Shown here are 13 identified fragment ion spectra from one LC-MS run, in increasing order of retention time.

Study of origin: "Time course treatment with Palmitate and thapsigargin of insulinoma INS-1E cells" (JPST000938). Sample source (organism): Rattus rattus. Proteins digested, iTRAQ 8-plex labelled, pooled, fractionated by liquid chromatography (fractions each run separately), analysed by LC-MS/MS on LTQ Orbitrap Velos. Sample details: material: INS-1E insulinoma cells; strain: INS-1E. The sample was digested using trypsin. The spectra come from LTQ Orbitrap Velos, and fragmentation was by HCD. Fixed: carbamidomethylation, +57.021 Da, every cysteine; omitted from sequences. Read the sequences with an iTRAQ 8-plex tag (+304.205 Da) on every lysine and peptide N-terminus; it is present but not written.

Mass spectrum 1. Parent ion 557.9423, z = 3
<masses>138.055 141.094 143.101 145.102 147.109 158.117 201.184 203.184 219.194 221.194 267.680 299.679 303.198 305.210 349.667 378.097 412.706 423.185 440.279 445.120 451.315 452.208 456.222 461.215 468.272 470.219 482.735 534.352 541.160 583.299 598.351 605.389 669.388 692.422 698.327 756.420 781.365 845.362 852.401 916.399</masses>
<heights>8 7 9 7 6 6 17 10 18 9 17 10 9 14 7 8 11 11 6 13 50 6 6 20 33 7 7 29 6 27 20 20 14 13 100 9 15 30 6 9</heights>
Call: YDDM[Oxidation]ASAM[Oxidation]K
Estimated confidence: confident
Bonds covered: 8 of 8; Source protein: 14-3-3 protein eta (Ywhah, P68511)
Marked peaks:
267.680  y2-64^2
299.679  y2^2
305.210  cleaved tag
378.097  int. DDM[Oxidation]
440.279  a1
451.315  y1
468.272  b1
534.352  y2-64
583.299  b2
598.351  y2
605.389  y3-64
669.388  y3
692.422  y4-64
698.327  b3
756.420  y4
781.365  b4-64
845.362  b4
852.401  b5-64
916.399  b5

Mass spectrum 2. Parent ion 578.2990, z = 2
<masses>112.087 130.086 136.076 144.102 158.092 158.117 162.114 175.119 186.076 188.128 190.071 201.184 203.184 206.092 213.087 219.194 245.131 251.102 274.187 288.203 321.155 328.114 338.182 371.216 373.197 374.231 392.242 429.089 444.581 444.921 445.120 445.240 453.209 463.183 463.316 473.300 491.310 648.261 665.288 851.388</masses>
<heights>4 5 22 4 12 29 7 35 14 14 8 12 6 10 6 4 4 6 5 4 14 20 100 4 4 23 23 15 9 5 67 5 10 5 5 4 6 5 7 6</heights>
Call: SVPDDYR
Estimated confidence: confident
Bonds covered: 5 of 6; Source protein: Lethal(2) giant larvae protein homolog 1 (Llgl1, Q8K4K5)
Marked peaks:
112.087  imm(R-17)
136.076  imm(Y)
158.092  y1-17
175.119  y1
213.087  int. PD
321.155  y2-17
328.114  int. PDD
338.182  y2
392.242  b1
453.209  y3
463.316  a2
473.300  b2-18
491.310  b2
648.261  y5-17
665.288  y5

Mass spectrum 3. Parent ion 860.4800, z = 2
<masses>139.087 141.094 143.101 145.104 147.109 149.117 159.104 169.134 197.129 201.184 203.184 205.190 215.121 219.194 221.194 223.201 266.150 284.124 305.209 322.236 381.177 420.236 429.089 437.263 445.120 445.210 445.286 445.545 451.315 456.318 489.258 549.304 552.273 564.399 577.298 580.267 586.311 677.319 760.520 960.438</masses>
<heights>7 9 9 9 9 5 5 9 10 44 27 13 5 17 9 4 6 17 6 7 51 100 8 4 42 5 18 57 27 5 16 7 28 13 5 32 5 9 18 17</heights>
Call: DCPPADPVIK
Estimated confidence: confident
Bonds covered: 6 of 9; Source protein: Glutathione S-transferase theta-1 (Gstt1, Q01579)
Marked peaks:
266.150  int. PPA
284.124  int. PAD
305.209  cleaved tag
381.177  int. PPAD
420.236  b1
451.315  y1
552.273  a2
564.399  y2
577.298  int. PPADPV
580.267  b2
677.319  b3
760.520  y4
960.438  b6

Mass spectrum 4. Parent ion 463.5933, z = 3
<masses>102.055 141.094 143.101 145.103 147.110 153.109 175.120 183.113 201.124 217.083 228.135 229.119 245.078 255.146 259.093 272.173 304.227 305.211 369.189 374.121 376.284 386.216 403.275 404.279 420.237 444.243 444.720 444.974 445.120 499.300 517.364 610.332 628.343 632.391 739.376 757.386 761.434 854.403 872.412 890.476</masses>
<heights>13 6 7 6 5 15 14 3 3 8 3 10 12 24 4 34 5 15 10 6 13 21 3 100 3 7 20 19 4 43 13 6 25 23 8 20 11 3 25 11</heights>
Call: VIDEELNPR
Estimated confidence: confident
Bonds covered: 8 of 8; Source protein: Extended synaptotagmin-1 (Esyt1, A6KSE8)
Marked peaks:
102.055  imm(E)
175.120  y1
201.124  int. ID-28
217.083  int. DE-28
228.135  int. LN
229.119  int. ID
245.078  int. DE
255.146  y2-17
259.093  int. EE
272.173  y2
305.211  cleaved tag
369.189  y3-17
374.121  int. DEE
376.284  a1
386.216  y3
404.279  b1
499.300  y4
517.364  b2
610.332  y5-18
628.343  y5
632.391  b3
739.376  y6-18
757.386  y6
761.434  b4
854.403  y7-18
872.412  y7
890.476  b5

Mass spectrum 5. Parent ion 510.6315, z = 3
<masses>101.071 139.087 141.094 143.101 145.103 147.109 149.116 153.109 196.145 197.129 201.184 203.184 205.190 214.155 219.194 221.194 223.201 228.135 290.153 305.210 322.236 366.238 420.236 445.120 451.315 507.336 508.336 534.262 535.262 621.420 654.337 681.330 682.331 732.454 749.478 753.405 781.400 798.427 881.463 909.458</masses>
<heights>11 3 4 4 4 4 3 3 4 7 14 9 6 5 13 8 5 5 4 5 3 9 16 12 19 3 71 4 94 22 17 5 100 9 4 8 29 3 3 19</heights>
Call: DDFVQIGK
Estimated confidence: confident
Bonds covered: 7 of 7; Source protein: Nuclear pore membrane glycoprotein 210 (Nup210, P11654)
Marked peaks:
101.071  imm(Q)
228.135  int. VQ
305.210  cleaved tag
420.236  b1
451.315  y1
508.336  y2
535.262  b2
621.420  y3
654.337  a3
682.331  b3
732.454  y4-17
749.478  y4
753.405  a4
781.400  b4
881.463  a5
909.458  b5

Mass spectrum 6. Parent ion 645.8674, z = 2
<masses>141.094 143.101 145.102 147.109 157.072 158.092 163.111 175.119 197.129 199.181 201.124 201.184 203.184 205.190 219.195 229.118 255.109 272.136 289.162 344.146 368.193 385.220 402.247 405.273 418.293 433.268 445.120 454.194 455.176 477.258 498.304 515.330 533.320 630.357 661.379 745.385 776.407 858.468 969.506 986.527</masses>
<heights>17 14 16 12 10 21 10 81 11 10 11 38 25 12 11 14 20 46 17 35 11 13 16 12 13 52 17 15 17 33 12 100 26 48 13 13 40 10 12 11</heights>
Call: QLDDLLNR
Estimated confidence: confident
Bonds covered: 7 of 7
Marked peaks:
158.092  y1-17
175.119  y1
201.124  int. LD-28
229.118  int. LD
272.136  y2-17
289.162  y2
344.146  int. LDD
385.220  y3-17
402.247  y3
405.273  a1
433.268  b1
498.304  y4-17
515.330  y4
630.357  y5
661.379  b3
745.385  y6
776.407  b4
858.468  y7

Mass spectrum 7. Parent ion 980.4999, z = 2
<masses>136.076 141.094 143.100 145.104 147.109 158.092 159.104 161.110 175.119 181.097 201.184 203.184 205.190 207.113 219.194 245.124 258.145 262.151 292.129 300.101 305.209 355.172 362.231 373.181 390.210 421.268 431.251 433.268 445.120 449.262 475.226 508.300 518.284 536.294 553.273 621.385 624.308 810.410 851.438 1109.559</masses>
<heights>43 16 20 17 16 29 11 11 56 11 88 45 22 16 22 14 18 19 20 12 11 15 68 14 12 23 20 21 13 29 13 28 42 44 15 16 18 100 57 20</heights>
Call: GSSISDLADSVAYQSR
Estimated confidence: confident
Bonds covered: 10 of 15
Marked peaks:
136.076  imm(Y)
158.092  y1-17
175.119  y1
245.124  y2-17
258.145  int. SVA
262.151  y2
292.129  int. YQ
305.209  cleaved tag
362.231  b1
373.181  y3-17
390.210  y3
421.268  a2
431.251  b2-18
449.262  b2
508.300  a3
518.284  b3-18
536.294  b3
553.273  y4
624.308  y5
810.410  y7
851.438  b6
1109.559  y10

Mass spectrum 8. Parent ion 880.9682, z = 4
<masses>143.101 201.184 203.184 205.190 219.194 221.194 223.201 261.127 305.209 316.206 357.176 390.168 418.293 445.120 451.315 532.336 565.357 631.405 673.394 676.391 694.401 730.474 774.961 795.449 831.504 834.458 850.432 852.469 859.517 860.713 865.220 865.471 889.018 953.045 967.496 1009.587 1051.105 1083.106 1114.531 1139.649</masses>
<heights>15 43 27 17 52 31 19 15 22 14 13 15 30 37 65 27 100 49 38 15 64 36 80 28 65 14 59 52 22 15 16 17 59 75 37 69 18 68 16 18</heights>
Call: LNVVEQEKIDQLM[Oxidation]IEM[Oxidation]DGTENK
Estimated confidence: confident
Bonds covered: 19 of 21
Marked peaks:
261.127  int. LM[Oxidation]
305.209  cleaved tag
357.176  int. VEQ
390.168  int. M[Oxidation]IE
418.293  b1
451.315  y1
532.336  b2
565.357  y2
631.405  b3
676.391  y3-18
694.401  y3
730.474  b4
774.961  b8^2
795.449  y4
831.504  b9^2
834.458  y5-18
852.469  y5
859.517  b5
889.018  b10^2
953.045  b11^2
967.496  y6
1009.587  b12^2
1083.106  b13^2
1114.531  y7
1139.649  b14^2

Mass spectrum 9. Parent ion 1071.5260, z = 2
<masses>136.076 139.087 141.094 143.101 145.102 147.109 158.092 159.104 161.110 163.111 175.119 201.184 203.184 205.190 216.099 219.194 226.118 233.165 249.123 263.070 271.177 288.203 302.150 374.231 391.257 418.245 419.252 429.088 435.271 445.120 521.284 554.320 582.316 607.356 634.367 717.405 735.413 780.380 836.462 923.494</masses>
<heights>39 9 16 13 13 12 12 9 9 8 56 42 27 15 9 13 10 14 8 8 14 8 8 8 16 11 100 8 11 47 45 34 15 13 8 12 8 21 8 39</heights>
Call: NYM[Oxidation]DFLDSQTATFIR
Estimated confidence: confident
Bonds covered: 8 of 14; Source protein: Elongator complex protein 1 (Elp1, Q8VHU4)
Marked peaks:
136.076  imm(Y)
158.092  y1-17
175.119  y1
216.099  int. SQ
249.123  int. TF
263.070  int. M[Oxidation]D
271.177  y2-17
288.203  y2
391.257  a1
418.245  y3-17
419.252  b1
435.271  y3
554.320  a2
582.316  b2
607.356  y5
780.380  b4-64
836.462  y7
923.494  y8

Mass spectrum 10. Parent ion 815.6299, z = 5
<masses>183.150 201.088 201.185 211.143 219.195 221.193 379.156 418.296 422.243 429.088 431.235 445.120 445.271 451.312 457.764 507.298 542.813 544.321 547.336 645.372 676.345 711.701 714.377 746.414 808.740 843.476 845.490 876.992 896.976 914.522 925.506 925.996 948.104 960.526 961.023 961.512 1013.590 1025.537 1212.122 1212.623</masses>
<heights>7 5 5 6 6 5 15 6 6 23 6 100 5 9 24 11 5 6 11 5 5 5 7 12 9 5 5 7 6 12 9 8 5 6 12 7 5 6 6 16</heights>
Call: IEPAQAVAEVEPLPEDYYTRPVNLTEVTTLQQR
Estimated confidence: fairly confident
Bonds covered: 11 of 32; Source protein: Dynactin subunit 4 (Dctn4, Q9QUR2)
Marked peaks:
418.296  b1
431.235  y3
544.321  y4
547.336  b2
645.372  y5
746.414  y6
843.476  b5
845.490  y7
914.522  b6
1013.590  b7
1212.122  y20^2
1212.623  y20^2 13C

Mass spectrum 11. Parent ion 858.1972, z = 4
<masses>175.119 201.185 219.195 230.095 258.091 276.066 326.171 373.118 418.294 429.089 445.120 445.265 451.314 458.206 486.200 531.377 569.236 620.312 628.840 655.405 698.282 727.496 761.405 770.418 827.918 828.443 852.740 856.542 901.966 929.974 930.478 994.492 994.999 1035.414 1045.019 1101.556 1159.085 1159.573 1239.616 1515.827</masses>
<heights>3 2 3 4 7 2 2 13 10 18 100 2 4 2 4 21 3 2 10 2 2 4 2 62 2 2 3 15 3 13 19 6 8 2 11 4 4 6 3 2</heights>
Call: LLPVEPCDLTEGFDPSVPPRTPQEYLR
Estimated confidence: confident
Bonds covered: 13 of 26; Source protein: Gem-associated protein 2 (Gemin2, Q9QZP1)
Marked peaks:
175.119  y1
230.095  int. PC-28
258.091  int. PC
276.066  int. CD
326.171  int. PVE
373.118  int. PCD
418.294  b1
486.200  int. VEPC
531.377  b2
620.312  y16^3
628.840  y10^2
698.282  int. PVEPCD
727.496  b4
761.405  y13-18^2
770.418  y13^2
827.918  y14^2
856.542  b5
929.974  y16^2
930.478  y16^2 13C
994.492  y17^2
994.999  y17^2 13C
1045.019  y18^2
1101.556  y19^2
1159.085  y20^2
1159.573  y20^2 13C

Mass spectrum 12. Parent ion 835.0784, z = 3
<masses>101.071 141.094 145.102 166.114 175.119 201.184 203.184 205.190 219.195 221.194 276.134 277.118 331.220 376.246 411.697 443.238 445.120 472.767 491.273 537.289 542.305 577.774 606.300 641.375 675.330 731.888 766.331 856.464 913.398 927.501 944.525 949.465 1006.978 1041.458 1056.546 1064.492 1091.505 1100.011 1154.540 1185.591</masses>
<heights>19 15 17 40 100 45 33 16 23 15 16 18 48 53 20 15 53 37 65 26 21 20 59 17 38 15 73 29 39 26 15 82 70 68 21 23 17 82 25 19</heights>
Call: ADDCFQLFEEASQVVERR
Estimated confidence: confident
Bonds covered: 11 of 17
Marked peaks:
101.071  imm(Q)
166.114  y2^2
175.119  y1
276.134  int. FQ
277.118  int. FE
331.220  y2
376.246  b1
443.238  y3-17
472.767  y8^2
491.273  b2
537.289  y9^2
542.305  y4-17
606.300  b3
641.375  y5-17
731.888  y12^2
766.331  b4
856.464  y7-17
913.398  b5
927.501  y8-17
944.525  y8
949.465  y15^2
1006.978  y16^2
1041.458  b6
1056.546  y9-17
1064.492  y17^2
1154.540  b7
1185.591  y10-17

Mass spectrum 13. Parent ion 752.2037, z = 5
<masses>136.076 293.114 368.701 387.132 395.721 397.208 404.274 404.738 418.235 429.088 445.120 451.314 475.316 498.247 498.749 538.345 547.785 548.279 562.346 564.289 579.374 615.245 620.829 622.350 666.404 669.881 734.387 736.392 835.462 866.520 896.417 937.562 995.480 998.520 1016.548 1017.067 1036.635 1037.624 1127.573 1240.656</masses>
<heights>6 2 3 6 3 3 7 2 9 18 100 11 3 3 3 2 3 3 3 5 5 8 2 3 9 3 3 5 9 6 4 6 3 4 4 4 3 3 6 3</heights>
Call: VAM[Oxidation]NVYELSSAAGLPCEIDPALVVALSSQK
Estimated confidence: fairly confident
Bonds covered: 14 of 29; Source protein: Nck-associated protein 1 (Nckap1, P55161)
Marked peaks:
136.076  imm(Y)
387.132  int. PCE
397.208  int. IDPA
404.274  b1
451.314  y1
475.316  b2
562.346  y2-17
579.374  y2
615.245  int. PCEID
622.350  b3
666.404  y3
736.392  b4
835.462  b5
866.520  y5
937.562  y6
998.520  b6
1036.635  y7
1037.624  y7 13C
1127.573  b7
1240.656  b8